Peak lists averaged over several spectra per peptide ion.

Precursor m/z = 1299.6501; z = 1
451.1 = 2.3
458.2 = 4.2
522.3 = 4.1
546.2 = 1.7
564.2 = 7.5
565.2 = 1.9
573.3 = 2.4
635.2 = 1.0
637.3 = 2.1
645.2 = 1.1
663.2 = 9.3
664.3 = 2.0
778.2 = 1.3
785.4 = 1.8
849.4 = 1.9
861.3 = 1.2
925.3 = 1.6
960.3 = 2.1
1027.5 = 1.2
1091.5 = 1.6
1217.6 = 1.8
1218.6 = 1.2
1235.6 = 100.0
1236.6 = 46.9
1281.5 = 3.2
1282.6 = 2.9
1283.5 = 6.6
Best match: Q[Gln->pyro-Glu]PLELVDM[Oxidation]VEK (confidence 90%)
Chemical formula: C57H94N12O20S
Calculated mass: 1298.6428 Da
Bonds covered: 2 of 10
Protein: Small ribosomal subunit protein uS9 (rpsI, P0A7X3)
Order not shown by the fragments: Q1-L5, D7-K11
Ion assignments: 564.2 = b5; 565.2 = b5 13C; 637.3 = y5; 663.2 = b6; 664.3 = b6 13C; 1281.5 = prec-H2O

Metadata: Sample organism: Escherichia coli. Fragmented using CID. MS2 resolution: low (0.5 m/z tolerance).